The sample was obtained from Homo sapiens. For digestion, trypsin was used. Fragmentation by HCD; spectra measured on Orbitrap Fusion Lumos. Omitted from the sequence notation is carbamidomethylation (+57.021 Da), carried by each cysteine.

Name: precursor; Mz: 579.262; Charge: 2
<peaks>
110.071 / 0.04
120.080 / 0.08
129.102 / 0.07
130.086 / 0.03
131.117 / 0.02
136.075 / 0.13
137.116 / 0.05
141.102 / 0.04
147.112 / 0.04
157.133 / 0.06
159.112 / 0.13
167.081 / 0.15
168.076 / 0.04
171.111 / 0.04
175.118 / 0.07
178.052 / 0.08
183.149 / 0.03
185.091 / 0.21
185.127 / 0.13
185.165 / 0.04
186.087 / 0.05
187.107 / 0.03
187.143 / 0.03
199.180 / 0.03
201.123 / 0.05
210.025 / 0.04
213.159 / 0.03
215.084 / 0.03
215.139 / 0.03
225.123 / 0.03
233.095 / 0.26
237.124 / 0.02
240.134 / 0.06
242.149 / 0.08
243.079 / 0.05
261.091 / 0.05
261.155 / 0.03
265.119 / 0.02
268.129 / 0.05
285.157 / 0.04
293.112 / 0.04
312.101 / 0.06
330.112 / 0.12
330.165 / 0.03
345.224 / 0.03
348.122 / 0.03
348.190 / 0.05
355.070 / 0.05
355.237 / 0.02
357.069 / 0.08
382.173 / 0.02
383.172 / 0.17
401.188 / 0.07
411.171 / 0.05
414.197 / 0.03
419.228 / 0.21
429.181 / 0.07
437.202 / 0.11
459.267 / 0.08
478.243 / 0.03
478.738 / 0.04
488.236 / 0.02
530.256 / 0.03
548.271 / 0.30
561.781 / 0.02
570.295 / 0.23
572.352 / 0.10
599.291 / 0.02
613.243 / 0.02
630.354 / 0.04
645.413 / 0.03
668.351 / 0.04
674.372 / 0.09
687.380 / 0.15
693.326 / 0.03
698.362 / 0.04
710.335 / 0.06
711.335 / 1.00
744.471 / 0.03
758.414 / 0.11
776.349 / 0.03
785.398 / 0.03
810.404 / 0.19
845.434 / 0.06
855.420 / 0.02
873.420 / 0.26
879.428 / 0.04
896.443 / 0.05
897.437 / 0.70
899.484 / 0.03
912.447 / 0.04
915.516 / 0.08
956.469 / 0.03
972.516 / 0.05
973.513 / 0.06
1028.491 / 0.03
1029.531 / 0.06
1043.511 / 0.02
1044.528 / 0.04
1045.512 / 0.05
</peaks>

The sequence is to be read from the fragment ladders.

The precursor ion (m/z 579.262, charge 2+) has a neutral mass of 1156.509 Da.

y series, read from the C-terminus, starting from water plus a proton (19.018):
y1 185.127: +166.109 = R(+10.01)
y2 348.190: +163.063 = Y
y3 419.228: +71.038 = A
y4 548.271: +129.043 = E
y5 711.335: +163.064 = Y
y6 810.404: +99.069 = V
y7 897.437: +87.033 = S
Remaining mass between the last y ion and MH+: 260.08 = tentatively E + M, order unknown

b ions, from the N-terminus, starting at a proton (1.007):
b2 261.091: +260.084 = tentatively E + M, order unknown
b3 348.122: +87.031 = S

The steps fix <260.084>SVYEAYR[Label:13C(6)15N(4)], where a mass stands for residues that they leave open.

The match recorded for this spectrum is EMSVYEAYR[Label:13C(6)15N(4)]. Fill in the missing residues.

260.084: EM, 260.083 by calculation
Total: 1156.510 Da calculated, 1156.509 Da from the precursor.

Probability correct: 99%
Matched peaks:
- 136.075: immonium Y
- 159.112: int. SV-CO
- 185.127: y1
- 187.107: int. SV
- 233.095: a2
- 243.079: b2-H2O
- 261.091: b2
- 265.119: int. YE-CO
- 293.112: int. YE
- 330.112: b3-H2O
- 348.122: b3
- 348.190: y2
- 419.228: y3
- 429.181: b4-H2O
- 530.256: y4-H2O
- 548.271: y4
- 693.326: y5-H2O
- 711.335: y5
- 810.404: y6
- 879.428: y7-H2O
- 897.437: y7